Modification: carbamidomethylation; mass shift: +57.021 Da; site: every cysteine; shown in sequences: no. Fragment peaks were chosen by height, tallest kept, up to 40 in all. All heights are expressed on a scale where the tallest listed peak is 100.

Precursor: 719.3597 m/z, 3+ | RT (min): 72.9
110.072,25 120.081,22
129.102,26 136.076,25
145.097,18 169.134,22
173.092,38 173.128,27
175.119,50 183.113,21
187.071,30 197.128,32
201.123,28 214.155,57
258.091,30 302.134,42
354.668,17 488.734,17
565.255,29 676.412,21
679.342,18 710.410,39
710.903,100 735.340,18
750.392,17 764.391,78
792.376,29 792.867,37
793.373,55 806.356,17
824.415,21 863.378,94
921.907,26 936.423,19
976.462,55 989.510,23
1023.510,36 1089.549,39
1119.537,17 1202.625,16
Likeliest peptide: QIGENSPPMILIGNK[GG]CDR
Confidence: strong
Mods: a diglycine remnant of ubiquitin on K15
Chemical formula: C89H150N28O30S2
Calculated mass: 2155.0514 Da
Residues whose order the peaks leave open: Q1-S6, P7-M9, N14-D17
Identified fragments:
110.072,25 [unassigned] 120.081,22 [unassigned]
129.102,26 [unassigned] 136.076,25 [unassigned]
145.097,18 [unassigned] 169.134,22 [unassigned]
173.092,38 [unassigned] 173.128,27 [unassigned]
175.119,50 [y1] 183.113,21 [unassigned]
187.071,30 [unassigned] 197.128,32 [unassigned]
201.123,28 [unassigned] 214.155,57 [a2]
258.091,30 [unassigned] 302.134,42 [unassigned]
354.668,17 [unassigned] 488.734,17 [y7^2]
565.255,29 [unassigned] 676.412,21 [unassigned]
679.342,18 [unassigned] 710.410,39 [unassigned]
710.903,100 [unassigned] 735.340,18 [unassigned]
750.392,17 [unassigned] 764.391,78 [y12^2]
792.376,29 [unassigned] 792.867,37 [unassigned]
793.373,55 [unassigned] 806.356,17 [y5]
824.415,21 [unassigned] 863.378,94 [y6]
921.907,26 [unassigned] 936.423,19 [b9-H2O]
976.462,55 [y7] 989.510,23 [unassigned]
1023.510,36 [unassigned] 1089.549,39 [y8]
1119.537,17 [unassigned] 1202.625,16 [y9]

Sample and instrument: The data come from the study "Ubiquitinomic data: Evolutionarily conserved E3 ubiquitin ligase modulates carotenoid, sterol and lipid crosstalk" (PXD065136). Biological source: Phaffia rhodozyma. Recorded for this sample: strain: CBS 6938; genotype: wild type; material: cells; time: 12 h culture; extract: K-ε-GG ubiquitin remnant peptide enrichment. Cleaved with trypsin. Data were collected with HCD fragmentation on Q Exactive HF-X.